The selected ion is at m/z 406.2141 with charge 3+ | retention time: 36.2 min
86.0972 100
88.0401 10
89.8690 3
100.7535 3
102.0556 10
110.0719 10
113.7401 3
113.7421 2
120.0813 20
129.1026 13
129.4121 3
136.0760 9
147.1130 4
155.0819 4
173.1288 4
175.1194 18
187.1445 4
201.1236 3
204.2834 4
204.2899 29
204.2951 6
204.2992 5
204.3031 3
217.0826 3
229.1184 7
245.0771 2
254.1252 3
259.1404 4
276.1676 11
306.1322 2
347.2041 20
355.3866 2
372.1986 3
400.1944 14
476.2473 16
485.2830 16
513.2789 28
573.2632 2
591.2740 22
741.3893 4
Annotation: 175.12 (y1), 276.17 (y2), 347.20 (y3), 476.25 (y4), 591.27 (y5), 400.19 (b3), 513.28 (b4), 741.39 (b6), 259.14 (y2-NH3), 573.26 (y5-H2O), 254.13 (b2-NH3), 372.20 (a3), 485.28 (a4), 201.12 (internal LD-CO), 217.08 (internal DE-CO), 229.12 (internal LD), 245.08 (internal DE), 86.10 (immonium L/I), 88.04 (immonium D), 102.06 (immonium E)
Interpretation: NREILDEATR, almost certain, 99%
Modifications: none
Error: -0.2 ppm
Backbone bonds with an ion: 7 of 9
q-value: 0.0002
Precursor neutral mass: 1215.620 Da
Residues the ladder does not order: N1-E3

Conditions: Protein digestion was performed with trypsin. Acquired on Q Exactive.